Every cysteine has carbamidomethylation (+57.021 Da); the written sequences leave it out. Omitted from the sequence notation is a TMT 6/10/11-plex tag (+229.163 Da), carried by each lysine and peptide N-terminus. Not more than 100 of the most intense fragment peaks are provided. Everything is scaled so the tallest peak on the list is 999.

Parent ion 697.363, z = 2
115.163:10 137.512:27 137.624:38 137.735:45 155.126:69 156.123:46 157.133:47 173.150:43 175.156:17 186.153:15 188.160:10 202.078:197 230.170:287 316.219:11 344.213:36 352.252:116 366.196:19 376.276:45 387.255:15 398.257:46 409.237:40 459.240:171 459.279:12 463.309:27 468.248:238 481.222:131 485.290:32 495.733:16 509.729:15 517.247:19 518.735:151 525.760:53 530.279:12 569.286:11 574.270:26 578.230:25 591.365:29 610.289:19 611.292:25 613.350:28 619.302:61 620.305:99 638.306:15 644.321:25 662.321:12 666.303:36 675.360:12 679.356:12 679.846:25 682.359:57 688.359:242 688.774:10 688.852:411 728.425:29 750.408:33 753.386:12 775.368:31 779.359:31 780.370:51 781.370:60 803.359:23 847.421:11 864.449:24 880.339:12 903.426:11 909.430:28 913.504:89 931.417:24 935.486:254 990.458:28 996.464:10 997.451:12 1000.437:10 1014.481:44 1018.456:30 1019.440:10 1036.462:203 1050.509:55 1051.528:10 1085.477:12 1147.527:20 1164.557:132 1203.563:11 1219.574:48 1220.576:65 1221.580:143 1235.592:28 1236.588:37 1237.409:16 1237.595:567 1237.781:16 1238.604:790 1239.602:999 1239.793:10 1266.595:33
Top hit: no confident match

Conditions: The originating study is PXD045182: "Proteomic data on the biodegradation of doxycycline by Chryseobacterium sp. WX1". The biological source of the sample is Chryseobacterium sp. P567. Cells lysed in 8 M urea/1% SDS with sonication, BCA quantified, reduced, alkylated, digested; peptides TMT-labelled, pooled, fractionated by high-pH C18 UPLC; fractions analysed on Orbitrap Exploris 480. Sample details: strain: WX1; material: cells; time: 24 h; medium: doxycycline degradation medium. Protein digestion was performed with trypsin. Instrument: Orbitrap Exploris 480 (fragmentation by HCD).